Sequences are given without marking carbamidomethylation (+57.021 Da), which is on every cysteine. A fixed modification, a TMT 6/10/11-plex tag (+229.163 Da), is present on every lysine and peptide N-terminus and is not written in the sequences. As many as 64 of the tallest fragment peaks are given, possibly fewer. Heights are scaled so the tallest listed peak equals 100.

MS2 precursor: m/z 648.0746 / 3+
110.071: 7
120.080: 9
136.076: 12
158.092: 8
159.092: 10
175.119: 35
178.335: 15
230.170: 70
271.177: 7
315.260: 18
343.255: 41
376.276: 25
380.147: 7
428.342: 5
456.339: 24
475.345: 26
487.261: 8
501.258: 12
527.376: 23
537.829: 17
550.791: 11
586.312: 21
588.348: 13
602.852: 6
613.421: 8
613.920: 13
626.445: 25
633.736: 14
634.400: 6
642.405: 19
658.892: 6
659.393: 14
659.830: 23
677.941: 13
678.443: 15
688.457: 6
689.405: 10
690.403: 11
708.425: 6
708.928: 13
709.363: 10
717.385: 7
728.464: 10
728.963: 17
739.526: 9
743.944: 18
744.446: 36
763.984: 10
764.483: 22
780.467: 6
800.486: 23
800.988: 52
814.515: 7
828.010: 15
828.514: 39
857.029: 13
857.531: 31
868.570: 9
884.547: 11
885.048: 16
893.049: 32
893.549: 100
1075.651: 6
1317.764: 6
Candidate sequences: {"LIAVLEKETAQLR": "99%"}
PTMs: only the fixed ones; Chemical formula: C82[13C]8H158N20[15N]2O24; Calculated monoisotopic mass: 1941.2028 Da; Precursor mass error: -0.4 ppm; Share of listed intensity explained: 45%; Cleavages seen: 12 of 12; Observed mass: 1941.202 Da
Peak assignments:
  158.09 y1-NH3
  175.12 y1
  230.17 cleaved tag
  271.18 y2-NH3
  315.26 a1
  343.26 b1
  428.34 a2
  456.34 b2
  527.38 b3
  537.83 y7++
  588.35 y5
  613.42 b7++
  626.45 b4
  642.41 parent-NH3+++
  658.89 y9++
  659.39 internal-KETA
  677.94 b8++
  678.44 b8++ iso1
  708.43 y10++
  717.39 y6
  728.46 b9++
  728.96 b9++ iso1
  739.53 b5
  743.94 y11++
  763.98 b10++
  800.49 y12++
  828.01 b11++
  868.57 b6
  884.55 b12++
  885.05 b12++ iso1

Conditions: Organism: Homo sapiens. Conditions of this sample: material: cultured cells. The protein sample was treated with trypsin for digestion. The instrument in this experiment was Orbitrap Fusion Lumos; ions were fragmented by HCD.